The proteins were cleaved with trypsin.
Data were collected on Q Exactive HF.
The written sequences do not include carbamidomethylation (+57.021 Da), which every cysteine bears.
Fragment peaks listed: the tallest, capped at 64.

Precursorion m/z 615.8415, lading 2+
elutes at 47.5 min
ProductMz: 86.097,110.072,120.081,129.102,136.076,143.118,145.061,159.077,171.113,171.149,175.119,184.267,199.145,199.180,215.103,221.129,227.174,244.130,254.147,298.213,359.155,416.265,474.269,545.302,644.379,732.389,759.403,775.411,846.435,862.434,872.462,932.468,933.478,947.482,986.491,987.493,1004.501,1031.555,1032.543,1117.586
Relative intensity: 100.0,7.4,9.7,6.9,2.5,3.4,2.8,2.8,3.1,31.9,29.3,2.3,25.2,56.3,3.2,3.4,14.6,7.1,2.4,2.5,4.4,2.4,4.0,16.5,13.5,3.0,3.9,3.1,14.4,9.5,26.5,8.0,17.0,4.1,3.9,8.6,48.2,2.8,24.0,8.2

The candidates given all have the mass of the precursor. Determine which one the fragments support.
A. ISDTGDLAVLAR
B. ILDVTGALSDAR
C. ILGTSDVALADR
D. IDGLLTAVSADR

Option C, ILGTSDVALADR. Matched b and y ion counts: 2 for A, 4 for B, 10 for C and 2 for D.

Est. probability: 99%
Peak identities: 86.10: immonium L/I, 143.12: internal-LG-CO, 159.08: internal-GT, 171.11: internal-LG, 175.12: y1, 199.18: a2, 215.10: internal-DV, 227.17: b2, 474.27: y4, 545.30: y5, 644.38: y6, 759.40: y7, 846.44: y8, 947.48: y9, 986.49: y10-H2O, 1004.50: y10, 1117.59: y11